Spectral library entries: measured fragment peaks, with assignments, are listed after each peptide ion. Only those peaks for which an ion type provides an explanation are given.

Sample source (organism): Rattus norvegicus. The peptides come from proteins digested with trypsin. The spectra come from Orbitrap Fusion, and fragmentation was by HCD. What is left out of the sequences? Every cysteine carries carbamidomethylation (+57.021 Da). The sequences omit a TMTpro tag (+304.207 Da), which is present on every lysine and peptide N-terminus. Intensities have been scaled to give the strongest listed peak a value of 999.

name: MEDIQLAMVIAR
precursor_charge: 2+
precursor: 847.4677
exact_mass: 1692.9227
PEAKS
158.0923[106] = y1-NH3,
175.1189[597] = y1,
229.1294[123] = y2-NH3,
246.1559[142] = y2,
305.2142[350] = whole tag,
342.2133[76] = y3-NH3,
357.1765[58] = int. DIQ,
359.2399[143] = y3,
408.2596[175] = a1,
415.2371[77] = int. LAMV,
436.2547[280] = b1,
458.3086[79] = y4,
565.2977[123] = b2,
589.3487[95] = y5,
660.3859[176] = y6,
680.3239[703] = b3,
773.4695[121] = y7,
793.4080[224] = b4,
901.5287[146] = y8,
921.4666[464] = b5,
1014.6118[999] = y9,
1034.5496[103] = b6,
1105.5881[202] = b7,
1129.6389[234] = y10,
1236.6262[96] = b8,
1258.6823[196] = y11
Match confidence: secure